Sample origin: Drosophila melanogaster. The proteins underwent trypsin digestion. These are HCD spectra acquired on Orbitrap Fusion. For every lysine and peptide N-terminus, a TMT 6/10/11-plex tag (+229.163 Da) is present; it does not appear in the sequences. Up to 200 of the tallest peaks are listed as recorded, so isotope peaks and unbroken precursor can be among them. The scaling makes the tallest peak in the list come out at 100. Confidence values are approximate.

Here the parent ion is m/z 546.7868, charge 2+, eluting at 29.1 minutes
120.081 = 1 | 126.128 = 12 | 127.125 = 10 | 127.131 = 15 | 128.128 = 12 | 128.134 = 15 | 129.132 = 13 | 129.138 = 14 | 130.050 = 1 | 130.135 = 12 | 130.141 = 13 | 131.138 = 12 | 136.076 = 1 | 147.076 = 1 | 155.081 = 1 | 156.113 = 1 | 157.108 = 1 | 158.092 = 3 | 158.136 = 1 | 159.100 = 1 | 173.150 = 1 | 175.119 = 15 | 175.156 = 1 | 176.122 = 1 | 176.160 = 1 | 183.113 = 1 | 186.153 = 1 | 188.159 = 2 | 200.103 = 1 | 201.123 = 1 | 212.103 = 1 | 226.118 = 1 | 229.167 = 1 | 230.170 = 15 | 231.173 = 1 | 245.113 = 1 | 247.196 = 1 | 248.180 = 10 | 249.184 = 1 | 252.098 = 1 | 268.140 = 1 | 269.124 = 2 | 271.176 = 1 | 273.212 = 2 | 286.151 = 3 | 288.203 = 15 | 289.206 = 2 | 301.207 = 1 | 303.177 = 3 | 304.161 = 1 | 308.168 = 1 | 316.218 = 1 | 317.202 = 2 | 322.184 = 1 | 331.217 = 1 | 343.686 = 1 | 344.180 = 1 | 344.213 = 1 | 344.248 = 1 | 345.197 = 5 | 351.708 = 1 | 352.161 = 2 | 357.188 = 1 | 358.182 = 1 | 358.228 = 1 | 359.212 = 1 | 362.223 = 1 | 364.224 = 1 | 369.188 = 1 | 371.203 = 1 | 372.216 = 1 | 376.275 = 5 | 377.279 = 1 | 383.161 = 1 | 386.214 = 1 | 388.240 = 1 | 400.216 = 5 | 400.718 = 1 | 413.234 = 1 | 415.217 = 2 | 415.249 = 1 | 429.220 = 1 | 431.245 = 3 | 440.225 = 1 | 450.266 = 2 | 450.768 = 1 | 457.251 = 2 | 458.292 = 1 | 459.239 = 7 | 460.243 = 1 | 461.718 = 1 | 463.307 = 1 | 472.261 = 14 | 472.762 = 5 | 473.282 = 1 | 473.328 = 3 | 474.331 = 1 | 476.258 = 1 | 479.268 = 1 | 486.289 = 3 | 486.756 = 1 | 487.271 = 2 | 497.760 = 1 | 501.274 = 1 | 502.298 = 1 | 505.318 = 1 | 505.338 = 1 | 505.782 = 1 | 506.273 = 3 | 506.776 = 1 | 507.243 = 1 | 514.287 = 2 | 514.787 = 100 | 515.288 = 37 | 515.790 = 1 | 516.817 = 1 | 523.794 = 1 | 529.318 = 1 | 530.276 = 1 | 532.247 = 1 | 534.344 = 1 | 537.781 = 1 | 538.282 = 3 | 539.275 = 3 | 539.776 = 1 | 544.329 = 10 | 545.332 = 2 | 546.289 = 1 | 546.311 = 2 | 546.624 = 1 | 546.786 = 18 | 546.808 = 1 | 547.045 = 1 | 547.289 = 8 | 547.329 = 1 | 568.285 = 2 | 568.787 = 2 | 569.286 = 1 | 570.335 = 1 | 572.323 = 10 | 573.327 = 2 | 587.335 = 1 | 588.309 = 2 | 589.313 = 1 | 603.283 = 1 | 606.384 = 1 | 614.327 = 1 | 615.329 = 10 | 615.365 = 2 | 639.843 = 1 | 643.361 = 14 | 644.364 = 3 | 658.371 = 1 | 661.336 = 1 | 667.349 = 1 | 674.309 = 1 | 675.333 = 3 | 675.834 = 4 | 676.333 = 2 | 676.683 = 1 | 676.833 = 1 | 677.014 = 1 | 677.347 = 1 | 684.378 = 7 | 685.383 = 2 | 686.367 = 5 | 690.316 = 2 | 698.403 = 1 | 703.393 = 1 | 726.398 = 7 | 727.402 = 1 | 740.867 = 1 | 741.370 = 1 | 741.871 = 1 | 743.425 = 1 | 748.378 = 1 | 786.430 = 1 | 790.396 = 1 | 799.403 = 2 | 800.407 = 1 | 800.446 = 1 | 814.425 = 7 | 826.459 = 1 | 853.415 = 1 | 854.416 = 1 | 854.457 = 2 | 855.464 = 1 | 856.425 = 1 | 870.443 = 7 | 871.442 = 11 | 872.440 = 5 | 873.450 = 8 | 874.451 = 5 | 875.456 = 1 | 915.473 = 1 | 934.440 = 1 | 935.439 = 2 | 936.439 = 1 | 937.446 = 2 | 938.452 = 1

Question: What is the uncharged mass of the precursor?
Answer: The neutral mass is 1091.559 Da, from (m/z − 1.00728) × 2.

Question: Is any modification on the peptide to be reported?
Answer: Yes - oxidation on M5.

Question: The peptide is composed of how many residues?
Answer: Number of residues: 7.

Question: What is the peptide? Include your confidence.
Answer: DNIAM[+15.9949]QR
Posterior probability: 98%

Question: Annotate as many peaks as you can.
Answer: reporter 126.128; reporter 127.125; reporter 127.131; reporter 128.128; reporter 128.134; reporter 129.132; reporter 129.138; reporter 130.135; reporter 130.141; reporter 131.138; y1-H2O 157.108; y1-NH3 158.092; y1 175.119; y1 isotope 176.122; cleaved tag 230.170; cleaved tag isotope 231.173; y2-NH3 286.151; y2 303.177; a1 317.202; b1 345.197; y3-CH4SO 386.214; a2 431.245; y4-CH4SO 457.251; b2 459.239; b2 isotope 460.243; p-CH4SO^2 514.787; p-CH4SO^2 isotope 515.288; p-CH4SO^2 2nd isotope 515.790; p-H2O^2 537.781; a3 544.329; a3 isotope 545.332; p^2 546.786; p^2 isotope 547.289; y5-CH4SO 570.335; b3 572.323; b3 isotope 573.327; a4 615.365; b4 643.361; b4 isotope 644.364; y6-CH4SO 684.378; y6-CH4SO isotope 685.383; b5-CH4SO 726.398; b5-CH4SO isotope 727.402; y6 748.378; b5 790.396; b6-CH4SO 854.457; b6-CH4SO isotope 855.464

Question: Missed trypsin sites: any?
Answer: No, none.

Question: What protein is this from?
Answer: Heat shock 70 kDa protein cognate 5 (Hsc70-5, P29845), residues 301 to 307.

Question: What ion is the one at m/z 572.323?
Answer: The identity of the m/z 572.323 peak is b3: the first 3 residues (DNI), charge 1+.